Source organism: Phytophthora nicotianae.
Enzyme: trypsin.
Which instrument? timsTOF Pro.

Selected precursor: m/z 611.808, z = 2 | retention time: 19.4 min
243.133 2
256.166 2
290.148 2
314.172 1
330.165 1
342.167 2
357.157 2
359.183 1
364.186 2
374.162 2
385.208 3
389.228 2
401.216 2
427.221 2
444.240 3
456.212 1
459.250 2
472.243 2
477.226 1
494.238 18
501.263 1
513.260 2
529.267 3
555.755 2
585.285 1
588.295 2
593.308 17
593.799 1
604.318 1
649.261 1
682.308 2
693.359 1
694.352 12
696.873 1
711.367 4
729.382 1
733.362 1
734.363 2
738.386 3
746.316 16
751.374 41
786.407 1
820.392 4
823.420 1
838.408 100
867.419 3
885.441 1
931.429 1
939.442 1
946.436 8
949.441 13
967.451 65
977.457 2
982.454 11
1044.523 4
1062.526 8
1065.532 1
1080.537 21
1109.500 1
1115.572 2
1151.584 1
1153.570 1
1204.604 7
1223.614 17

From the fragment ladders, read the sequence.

From precursor m/z 611.808 and charge 2+, the neutral mass comes to 1221.601 Da.

y series | from C-terminus | start H2O + H+ (19.018):
y2 290.148: +271.130 = possibly D + R
y4 494.238: +204.090 = possibly F + G
y5 593.308: +99.070 = V
y6 694.352: +101.044 = T
y7 751.374: +57.022 = G
y8 838.408: +87.034 = S
y9 967.451: +129.043 = E
y10 1080.537: +113.086 = L/I
y11 1151.584: +71.047 = A
Interval from the last y ion to the full peptide (MH+): 71.02 = A

In the b series, reading runs from the N-terminus and begins at a proton (1.007):
b? 256.166: +255.159 = possibly R + V
b? 385.208: +129.042 = E
b? 472.243: +87.035 = S
b? 529.267: +57.024 = G
b? 729.382: +200.115 = possibly L/I + S, or T + V
b? 786.407: +57.025 = G
Delta (MH+ - H2O - last b): 418.19 = a gap (residues unknown)

Given the precursor mass, the b ion at 786.407 and the y ion at 290.148 break bonds that are 147.06 apart: F

Combined: AALESGTVGF(271.130 Da). These steps give only the mass of each gap. Each L may be isoleucine.

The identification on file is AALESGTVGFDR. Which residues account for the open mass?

- DR: calculated 271.128, observed 271.130
The peptide's calculated mass is 1221.599 Da.

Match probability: 0.99
Fragment ions:
243.133,int. LE
256.166,b3
290.148,y2
314.172,int. ALE
330.165,int. LES
385.208,b4
472.243,b5
494.238,y4
529.267,b6
593.308,y5
694.352,y6
711.367,b8-H2O
729.382,b8
733.362,y7-H2O
751.374,y7
786.407,b9
820.392,y8-H2O
838.408,y8
949.441,y9-H2O
967.451,y9
1062.526,y10-H2O
1080.537,y10
1151.584,y11